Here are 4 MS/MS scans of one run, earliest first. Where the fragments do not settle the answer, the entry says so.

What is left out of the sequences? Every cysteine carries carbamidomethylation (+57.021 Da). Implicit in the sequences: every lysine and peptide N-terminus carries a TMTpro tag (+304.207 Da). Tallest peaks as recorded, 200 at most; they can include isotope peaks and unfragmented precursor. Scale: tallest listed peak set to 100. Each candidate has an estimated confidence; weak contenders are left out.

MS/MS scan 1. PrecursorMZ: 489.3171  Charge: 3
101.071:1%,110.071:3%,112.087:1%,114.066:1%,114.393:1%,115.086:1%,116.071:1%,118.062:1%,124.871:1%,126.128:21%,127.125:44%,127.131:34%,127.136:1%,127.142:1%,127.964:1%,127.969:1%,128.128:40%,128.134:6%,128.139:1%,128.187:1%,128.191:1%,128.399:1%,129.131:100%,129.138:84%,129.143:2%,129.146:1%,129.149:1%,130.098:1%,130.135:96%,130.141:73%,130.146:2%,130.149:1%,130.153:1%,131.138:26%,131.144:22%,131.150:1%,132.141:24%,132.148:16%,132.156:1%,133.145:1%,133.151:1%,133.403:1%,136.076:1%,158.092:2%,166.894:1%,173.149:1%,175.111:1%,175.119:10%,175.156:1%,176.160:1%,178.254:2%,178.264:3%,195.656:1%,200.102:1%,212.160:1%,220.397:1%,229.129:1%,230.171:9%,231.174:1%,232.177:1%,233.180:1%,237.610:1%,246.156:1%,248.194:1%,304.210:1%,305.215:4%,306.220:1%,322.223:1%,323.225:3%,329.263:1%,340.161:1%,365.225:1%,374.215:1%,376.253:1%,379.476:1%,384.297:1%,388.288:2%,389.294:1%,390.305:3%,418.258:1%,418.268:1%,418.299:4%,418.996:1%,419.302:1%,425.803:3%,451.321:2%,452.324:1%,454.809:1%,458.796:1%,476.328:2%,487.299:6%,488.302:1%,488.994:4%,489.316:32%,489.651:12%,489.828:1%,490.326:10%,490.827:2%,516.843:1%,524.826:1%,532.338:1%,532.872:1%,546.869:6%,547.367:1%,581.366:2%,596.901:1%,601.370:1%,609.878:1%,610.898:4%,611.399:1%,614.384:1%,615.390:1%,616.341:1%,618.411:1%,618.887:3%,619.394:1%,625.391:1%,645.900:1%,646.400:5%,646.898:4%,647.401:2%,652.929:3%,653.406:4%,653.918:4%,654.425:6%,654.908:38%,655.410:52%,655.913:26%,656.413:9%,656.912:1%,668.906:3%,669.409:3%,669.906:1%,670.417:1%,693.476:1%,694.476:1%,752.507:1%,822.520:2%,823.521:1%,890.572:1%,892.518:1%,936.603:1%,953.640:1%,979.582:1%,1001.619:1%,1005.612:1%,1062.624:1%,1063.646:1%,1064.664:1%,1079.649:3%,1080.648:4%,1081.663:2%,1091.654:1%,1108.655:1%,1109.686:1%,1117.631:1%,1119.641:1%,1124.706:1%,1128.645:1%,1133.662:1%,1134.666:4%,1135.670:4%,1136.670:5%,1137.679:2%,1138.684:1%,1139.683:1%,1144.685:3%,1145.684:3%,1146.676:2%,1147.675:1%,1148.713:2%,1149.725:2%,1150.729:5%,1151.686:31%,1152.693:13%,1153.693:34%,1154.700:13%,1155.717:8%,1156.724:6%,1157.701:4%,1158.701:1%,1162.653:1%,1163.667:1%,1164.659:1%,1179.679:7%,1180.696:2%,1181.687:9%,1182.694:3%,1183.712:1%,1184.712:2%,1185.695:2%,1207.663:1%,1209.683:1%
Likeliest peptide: IKELQAR (45%); or LKELQAR (45%)
Assignments for the leading candidate: 101.071 [imm Q], 112.087 [imm R-NH3], 126.128 [reporter ion], 127.125 [reporter ion], 127.131 [reporter ion], 127.136 [reporter ion], 128.128 [reporter ion], 128.134 [reporter ion], 128.139 [reporter ion], 129.131 [reporter ion], 129.138 [reporter ion], 129.143 [reporter ion], 129.146 [reporter ion], 130.135 [reporter ion], 130.141 [reporter ion], 130.146 [reporter ion], 131.138 [reporter ion], 131.144 [reporter ion], 131.150 [reporter ion], 132.141 [reporter ion], 132.148 [reporter ion], 133.145 [reporter ion], 133.151 [reporter ion], 158.092 [y_1-NH3], 175.119 [y_1], 229.129 [y_2-NH3], 246.156 [y_2], 305.215 [intact tag], 306.220 [intact tag isotope], 374.215 [y_3], 390.305 [a_1], 418.299 [b_1], 419.302 [b_1 isotope], 425.803 [b_2++], 487.299 [y_4], 488.302 [y_4 isotope], 489.316 [prec+++], 489.651 [prec+++ isotope], 524.826 [y_6++], 546.869 [b_4++], 547.367 [b_4++ isotope], 610.898 [b_5++], 611.399 [b_5++ isotope], 616.341 [y_5]

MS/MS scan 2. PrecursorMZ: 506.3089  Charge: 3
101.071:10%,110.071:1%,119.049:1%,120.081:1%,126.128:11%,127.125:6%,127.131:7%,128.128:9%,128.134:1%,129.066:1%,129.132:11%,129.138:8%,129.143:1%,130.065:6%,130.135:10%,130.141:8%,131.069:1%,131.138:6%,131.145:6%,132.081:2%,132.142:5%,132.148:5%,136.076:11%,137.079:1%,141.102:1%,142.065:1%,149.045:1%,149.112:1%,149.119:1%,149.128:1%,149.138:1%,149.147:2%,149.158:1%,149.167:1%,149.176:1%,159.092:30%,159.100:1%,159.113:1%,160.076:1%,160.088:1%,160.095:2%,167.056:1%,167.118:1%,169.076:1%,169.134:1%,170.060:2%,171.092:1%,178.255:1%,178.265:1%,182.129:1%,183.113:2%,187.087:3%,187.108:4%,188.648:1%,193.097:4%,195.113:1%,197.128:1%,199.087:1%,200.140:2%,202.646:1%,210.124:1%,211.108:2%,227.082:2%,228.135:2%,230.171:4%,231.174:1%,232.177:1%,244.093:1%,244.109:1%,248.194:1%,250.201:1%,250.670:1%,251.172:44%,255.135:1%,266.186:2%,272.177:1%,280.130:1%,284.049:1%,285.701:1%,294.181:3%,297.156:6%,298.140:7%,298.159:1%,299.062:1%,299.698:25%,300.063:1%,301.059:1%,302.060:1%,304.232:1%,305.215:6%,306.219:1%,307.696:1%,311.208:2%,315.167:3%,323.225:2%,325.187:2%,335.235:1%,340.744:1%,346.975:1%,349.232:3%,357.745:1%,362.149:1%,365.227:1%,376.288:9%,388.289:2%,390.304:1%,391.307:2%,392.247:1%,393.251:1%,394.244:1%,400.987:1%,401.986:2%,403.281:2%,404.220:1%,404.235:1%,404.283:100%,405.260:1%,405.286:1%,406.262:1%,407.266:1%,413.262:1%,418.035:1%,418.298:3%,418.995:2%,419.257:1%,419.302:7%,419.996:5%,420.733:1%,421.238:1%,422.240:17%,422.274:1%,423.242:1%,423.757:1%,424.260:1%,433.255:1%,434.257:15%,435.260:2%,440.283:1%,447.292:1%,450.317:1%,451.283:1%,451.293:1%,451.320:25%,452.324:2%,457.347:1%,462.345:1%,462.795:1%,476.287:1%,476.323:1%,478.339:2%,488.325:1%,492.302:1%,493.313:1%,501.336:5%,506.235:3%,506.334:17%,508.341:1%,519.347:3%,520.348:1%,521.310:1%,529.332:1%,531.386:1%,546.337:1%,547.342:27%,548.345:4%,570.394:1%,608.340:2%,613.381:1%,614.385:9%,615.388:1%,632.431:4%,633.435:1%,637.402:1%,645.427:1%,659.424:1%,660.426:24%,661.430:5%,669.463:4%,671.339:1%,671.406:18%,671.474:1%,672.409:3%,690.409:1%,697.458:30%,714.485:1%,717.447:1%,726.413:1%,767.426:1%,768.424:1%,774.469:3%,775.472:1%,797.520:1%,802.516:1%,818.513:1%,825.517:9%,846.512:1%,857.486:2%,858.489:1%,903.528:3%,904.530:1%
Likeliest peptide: ELLWGYK (99%)
Theoretical neutral mass: 1515.8946 Da; Precursor mass error: +6.7 ppm; Share of listed intensity explained: 41%; Cleavages seen: 6 of 6
Assignments: 126.128 [reporter ion], 127.125 [reporter ion], 127.131 [reporter ion], 128.128 [reporter ion], 128.134 [reporter ion], 129.132 [reporter ion], 129.138 [reporter ion], 129.143 [reporter ion], 130.135 [reporter ion], 130.141 [reporter ion], 131.138 [reporter ion], 131.145 [reporter ion], 132.142 [reporter ion], 132.148 [reporter ion], 136.076 [imm Y], 137.079 [imm Y isotope], 159.092 [imm W], 305.215 [intact tag], 306.219 [intact tag isotope], 307.696 [y_2++], 406.262 [a_1], 407.266 [a_1 isotope], 420.733 [y_4-NH3++], 421.238 [y_4-NH3++ isotope], 434.257 [b_1], 435.260 [b_1 isotope], 451.320 [y_1], 452.324 [y_1 isotope], 519.347 [a_2], 520.348 [a_2 isotope], 529.332 [b_2-H2O], 547.342 [b_2], 548.345 [b_2 isotope], 614.385 [y_2], 615.388 [y_2 isotope], 632.431 [a_3], 633.435 [a_3 isotope], 660.426 [b_3], 661.430 [b_3 isotope], 671.406 [y_3], 672.409 [y_3 isotope], 818.513 [a_4], 846.512 [b_4], 857.486 [y_4], 858.489 [y_4 isotope], 903.528 [b_5], 904.530 [b_5 isotope]

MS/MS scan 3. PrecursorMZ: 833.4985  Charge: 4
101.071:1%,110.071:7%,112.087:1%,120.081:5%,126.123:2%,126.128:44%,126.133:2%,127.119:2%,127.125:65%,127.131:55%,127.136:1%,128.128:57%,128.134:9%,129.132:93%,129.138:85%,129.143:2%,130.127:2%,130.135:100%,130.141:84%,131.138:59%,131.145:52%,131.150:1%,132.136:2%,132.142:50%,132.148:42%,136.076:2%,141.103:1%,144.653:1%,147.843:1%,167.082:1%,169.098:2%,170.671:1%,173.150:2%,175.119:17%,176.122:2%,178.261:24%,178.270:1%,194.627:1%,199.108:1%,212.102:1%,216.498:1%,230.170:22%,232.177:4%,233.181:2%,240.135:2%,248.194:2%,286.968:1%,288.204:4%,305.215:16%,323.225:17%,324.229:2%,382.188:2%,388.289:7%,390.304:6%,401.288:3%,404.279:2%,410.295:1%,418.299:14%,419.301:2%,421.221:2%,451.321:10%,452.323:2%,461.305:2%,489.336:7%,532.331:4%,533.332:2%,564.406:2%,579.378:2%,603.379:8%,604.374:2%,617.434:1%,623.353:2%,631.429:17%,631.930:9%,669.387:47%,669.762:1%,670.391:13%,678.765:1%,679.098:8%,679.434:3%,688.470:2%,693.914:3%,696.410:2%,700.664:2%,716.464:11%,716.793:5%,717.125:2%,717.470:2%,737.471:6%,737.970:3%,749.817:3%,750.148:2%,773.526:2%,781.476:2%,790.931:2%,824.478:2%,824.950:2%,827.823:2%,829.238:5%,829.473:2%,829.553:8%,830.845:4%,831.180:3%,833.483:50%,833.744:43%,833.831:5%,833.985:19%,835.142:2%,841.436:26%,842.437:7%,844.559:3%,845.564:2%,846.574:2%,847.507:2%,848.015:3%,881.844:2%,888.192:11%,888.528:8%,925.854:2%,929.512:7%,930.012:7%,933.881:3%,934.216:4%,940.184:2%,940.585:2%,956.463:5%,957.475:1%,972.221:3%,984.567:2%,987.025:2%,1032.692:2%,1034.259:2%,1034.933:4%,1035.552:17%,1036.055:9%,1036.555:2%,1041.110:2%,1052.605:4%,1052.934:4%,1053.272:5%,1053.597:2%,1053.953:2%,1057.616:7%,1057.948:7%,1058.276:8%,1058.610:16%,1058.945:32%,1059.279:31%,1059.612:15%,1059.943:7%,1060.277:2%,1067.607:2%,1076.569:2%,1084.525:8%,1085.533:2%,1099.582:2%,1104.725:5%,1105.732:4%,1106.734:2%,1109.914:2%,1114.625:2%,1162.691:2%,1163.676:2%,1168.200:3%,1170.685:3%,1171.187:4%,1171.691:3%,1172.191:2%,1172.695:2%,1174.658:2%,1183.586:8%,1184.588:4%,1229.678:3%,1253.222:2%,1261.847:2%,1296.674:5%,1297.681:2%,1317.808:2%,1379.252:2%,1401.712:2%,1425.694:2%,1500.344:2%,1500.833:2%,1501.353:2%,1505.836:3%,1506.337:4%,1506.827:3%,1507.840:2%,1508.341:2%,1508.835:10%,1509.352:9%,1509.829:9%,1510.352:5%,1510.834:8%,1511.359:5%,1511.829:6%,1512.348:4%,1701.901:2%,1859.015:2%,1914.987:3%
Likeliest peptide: IANLLKPDKEIVQDGDHMIIR (90%)
Theoretical neutral mass: 3329.9315 Da; Precursor mass error: +10.0 ppm; Share of listed intensity explained: 67%; Cleavages seen: 18 of 20
Assignments: 101.071 [imm Q], 110.071 [imm H], 112.087 [imm R-NH3], 126.123 [reporter ion], 126.128 [reporter ion], 126.133 [reporter ion], 127.119 [reporter ion], 127.125 [reporter ion], 127.131 [reporter ion], 127.136 [reporter ion], 128.128 [reporter ion], 128.134 [reporter ion], 129.132 [reporter ion], 129.138 [reporter ion], 129.143 [reporter ion], 130.135 [reporter ion], 130.141 [reporter ion], 131.138 [reporter ion], 131.145 [reporter ion], 131.150 [reporter ion], 132.136 [reporter ion], 132.142 [reporter ion], 132.148 [reporter ion], 175.119 [y_1], 176.122 [y_1 isotope], 288.204 [y_2], 305.215 [intact tag], 382.188 [internal HMI], 390.304 [a_1], 401.288 [y_3], 418.299 [b_1], 419.301 [b_1 isotope], 421.221 [y_7++], 489.336 [b_2], 532.331 [y_4], 533.332 [y_4 isotope], 603.379 [b_3], 631.429 [b_6++], 631.930 [b_6++ isotope], 669.387 [y_5], 670.391 [y_5 isotope], 679.098 [b_10+++], 679.434 [b_10+++ isotope], 688.470 [a_4], 716.464 [b_4], 717.470 [b_4 isotope], 737.471 [b_8++], 737.970 [b_8++ isotope], 749.817 [b_12+++], 750.148 [b_12+++ isotope], 773.526 [internal NLLK], 829.238 [prec-NH3++++], 829.553 [b_5], 830.845 [b_14+++], 831.180 [b_14+++ isotope], 841.436 [y_7], 842.437 [y_7 isotope], 888.192 [b_16+++], 888.528 [b_16+++ isotope], 929.512 [y_13++], 930.012 [y_13++ isotope], 933.881 [b_17+++], 934.216 [b_17+++ isotope], 956.463 [y_8], 987.025 [y_14++], 1035.552 [y_15++], 1036.055 [y_15++ isotope], 1036.555 [y_15++ 2nd isotope], 1084.525 [y_9], 1085.533 [y_9 isotope], 1183.586 [y_10], 1184.588 [y_10 isotope], 1261.847 [b_6], 1296.674 [y_11], 1297.681 [y_11 isotope]

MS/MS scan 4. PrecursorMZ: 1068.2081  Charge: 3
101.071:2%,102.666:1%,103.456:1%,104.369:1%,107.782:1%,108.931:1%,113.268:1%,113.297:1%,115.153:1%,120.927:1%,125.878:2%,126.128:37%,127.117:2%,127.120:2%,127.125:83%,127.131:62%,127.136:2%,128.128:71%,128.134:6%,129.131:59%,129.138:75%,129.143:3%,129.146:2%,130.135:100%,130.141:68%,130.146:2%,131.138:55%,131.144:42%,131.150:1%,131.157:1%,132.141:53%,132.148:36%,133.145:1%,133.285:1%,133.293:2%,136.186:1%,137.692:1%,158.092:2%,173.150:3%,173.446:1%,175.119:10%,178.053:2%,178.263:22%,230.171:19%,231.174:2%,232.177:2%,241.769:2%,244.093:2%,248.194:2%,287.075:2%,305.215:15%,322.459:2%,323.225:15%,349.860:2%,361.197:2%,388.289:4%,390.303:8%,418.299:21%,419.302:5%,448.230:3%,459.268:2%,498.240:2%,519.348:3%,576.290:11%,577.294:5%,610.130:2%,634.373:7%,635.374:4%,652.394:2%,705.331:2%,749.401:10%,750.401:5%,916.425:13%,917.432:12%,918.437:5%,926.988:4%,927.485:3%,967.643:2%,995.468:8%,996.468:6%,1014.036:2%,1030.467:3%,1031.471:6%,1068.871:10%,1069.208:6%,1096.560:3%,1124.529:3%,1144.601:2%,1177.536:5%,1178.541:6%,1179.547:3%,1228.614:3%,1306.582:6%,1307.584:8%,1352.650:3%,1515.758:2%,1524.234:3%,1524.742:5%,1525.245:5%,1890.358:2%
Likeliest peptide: ITDDMDQVELKEFNPNEQSWR (99%)
Theoretical neutral mass: 3201.5898 Da; Precursor mass error: +4.0 ppm; Share of listed intensity explained: 85%; Cleavages seen: 14 of 20
Assignments: 101.071 [imm Q], 126.128 [reporter ion], 127.120 [reporter ion], 127.125 [reporter ion], 127.131 [reporter ion], 127.136 [reporter ion], 128.128 [reporter ion], 128.134 [reporter ion], 129.131 [reporter ion], 129.138 [reporter ion], 129.143 [reporter ion], 129.146 [reporter ion], 130.135 [reporter ion], 130.141 [reporter ion], 130.146 [reporter ion], 131.138 [reporter ion], 131.144 [reporter ion], 131.150 [reporter ion], 132.141 [reporter ion], 132.148 [reporter ion], 133.145 [reporter ion], 158.092 [y_1-NH3], 175.119 [y_1], 244.093 [internal DQ], 305.215 [intact tag], 361.197 [y_2], 390.303 [a_1], 418.299 [b_1], 419.302 [b_1 isotope], 448.230 [y_3], 519.348 [b_2], 576.290 [y_4], 577.294 [y_4 isotope], 634.373 [b_3], 635.374 [b_3 isotope], 705.331 [y_5], 749.401 [b_4], 750.401 [b_4 isotope], 916.425 [y_7], 917.432 [y_7 isotope], 918.437 [y_7 2nd isotope], 995.468 [b_6], 996.468 [b_6 isotope], 1030.467 [y_8], 1177.536 [y_9], 1178.541 [y_9 isotope], 1179.547 [y_9 2nd isotope], 1306.582 [y_10], 1307.584 [y_10 isotope]

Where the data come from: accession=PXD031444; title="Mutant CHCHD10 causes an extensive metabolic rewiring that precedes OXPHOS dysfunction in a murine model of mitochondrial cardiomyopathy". The biological material was derived from Mus musculus. Recorded for this sample: material: heart. Proteins were digested with trypsin. Peptides were fragmented with HCD and the spectra were recorded on Orbitrap Fusion Lumos.